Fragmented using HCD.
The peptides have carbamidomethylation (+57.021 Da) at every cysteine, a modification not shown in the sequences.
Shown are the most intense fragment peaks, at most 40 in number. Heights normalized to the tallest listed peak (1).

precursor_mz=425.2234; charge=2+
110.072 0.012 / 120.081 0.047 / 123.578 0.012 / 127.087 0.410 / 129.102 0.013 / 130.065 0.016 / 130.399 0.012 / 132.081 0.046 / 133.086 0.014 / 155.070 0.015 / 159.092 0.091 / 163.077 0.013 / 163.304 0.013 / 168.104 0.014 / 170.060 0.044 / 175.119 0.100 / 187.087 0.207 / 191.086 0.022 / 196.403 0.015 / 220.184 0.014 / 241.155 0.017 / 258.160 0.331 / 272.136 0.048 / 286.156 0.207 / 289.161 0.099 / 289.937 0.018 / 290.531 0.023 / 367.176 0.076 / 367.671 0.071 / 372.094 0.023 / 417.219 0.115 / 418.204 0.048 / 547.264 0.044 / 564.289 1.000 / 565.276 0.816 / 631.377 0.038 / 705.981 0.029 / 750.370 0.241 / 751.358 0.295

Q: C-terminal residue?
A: Arginine, symbol R.

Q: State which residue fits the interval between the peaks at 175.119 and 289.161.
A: The residue mass of asparagine (N) is 114.043, which matches the gap of 114.042.

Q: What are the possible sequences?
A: VWFQNR
Confidence in the match: firm

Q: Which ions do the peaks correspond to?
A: [(175.119, "y1"), (289.161, "y2"), (417.219, "y3"), (564.289, "y4"), (750.370, "y5"), (286.156, "b2"), (272.136, "y2-NH3"), (547.264, "y4-NH3"), (367.176, "y5-NH3^2+"), (258.160, "a2"), (120.081, "imm(F)"), (159.092, "imm(W)")]

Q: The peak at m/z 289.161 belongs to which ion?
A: The peak at m/z 289.161 is y2: the last 2 residues (NR), charge 1+.

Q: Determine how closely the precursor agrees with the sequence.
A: By calculation the m/z is 425.2219, which means an error of +3.4 ppm.

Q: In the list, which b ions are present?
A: b2.

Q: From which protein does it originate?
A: Homeobox protein ESX1 (ESX1, Q8N693), residues 185 to 190 (other genes whose proteins hold it: 39).